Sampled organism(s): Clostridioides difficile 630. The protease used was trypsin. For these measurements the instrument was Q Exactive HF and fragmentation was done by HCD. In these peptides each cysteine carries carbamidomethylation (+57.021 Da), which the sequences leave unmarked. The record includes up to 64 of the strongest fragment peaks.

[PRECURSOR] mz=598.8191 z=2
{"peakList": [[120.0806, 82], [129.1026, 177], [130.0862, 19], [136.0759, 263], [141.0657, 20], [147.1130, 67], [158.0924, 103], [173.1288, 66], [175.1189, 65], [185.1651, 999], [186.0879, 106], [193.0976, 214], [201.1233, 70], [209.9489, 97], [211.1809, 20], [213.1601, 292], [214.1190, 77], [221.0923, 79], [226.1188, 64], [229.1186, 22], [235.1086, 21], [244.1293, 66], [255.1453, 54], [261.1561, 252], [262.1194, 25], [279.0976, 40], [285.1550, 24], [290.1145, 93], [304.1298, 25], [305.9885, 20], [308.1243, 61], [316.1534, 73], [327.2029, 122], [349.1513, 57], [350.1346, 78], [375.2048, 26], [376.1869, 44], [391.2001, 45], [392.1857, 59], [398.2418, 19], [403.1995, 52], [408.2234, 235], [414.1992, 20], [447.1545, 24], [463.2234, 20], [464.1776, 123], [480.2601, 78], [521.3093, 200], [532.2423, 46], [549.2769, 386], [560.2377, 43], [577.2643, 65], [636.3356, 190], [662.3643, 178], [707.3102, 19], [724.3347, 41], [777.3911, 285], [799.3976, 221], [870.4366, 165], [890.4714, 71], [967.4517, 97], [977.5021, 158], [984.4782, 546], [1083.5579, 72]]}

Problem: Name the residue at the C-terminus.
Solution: The residue is lysine (K).

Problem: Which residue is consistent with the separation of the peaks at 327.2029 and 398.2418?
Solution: The step is 71.0389; alanine (A) has residue mass 71.0371 and matches it.

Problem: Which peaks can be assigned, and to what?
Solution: imm F 120.0806, y1-H2O 129.1026, y1-NH3 130.0862, imm Y 136.0759, y1 147.1130, internal NA-CO 158.0924, a2 185.1651, internal NA 186.0879, internal DL-CO 201.1233, b2 213.1601, internal VN 214.1190, internal DL 229.1186, internal AY 235.1086, y2-NH3 244.1293, y2 261.1561, internal FN 262.1194, internal YD 279.0976, internal VNA 285.1550, b3 327.2029, internal NAY 349.1513, internal AYD 350.1346, internal LFN 375.2048, internal DLF 376.1869, y3-NH3 391.2001, b4 398.2418, y3 408.2234, internal NAYD 464.1776, y4 521.3093, y5 636.3356, y6 799.3976, y7 870.4366, y8-NH3 967.4517, y8 984.4782, y9 1083.5579

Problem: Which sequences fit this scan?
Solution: IVNAYDLFNK (confident, 99%)

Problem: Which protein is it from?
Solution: Vitamin B12-dependent ribonucleotide reductase (CD630_12610, Q18BC3), residues 305 to 314.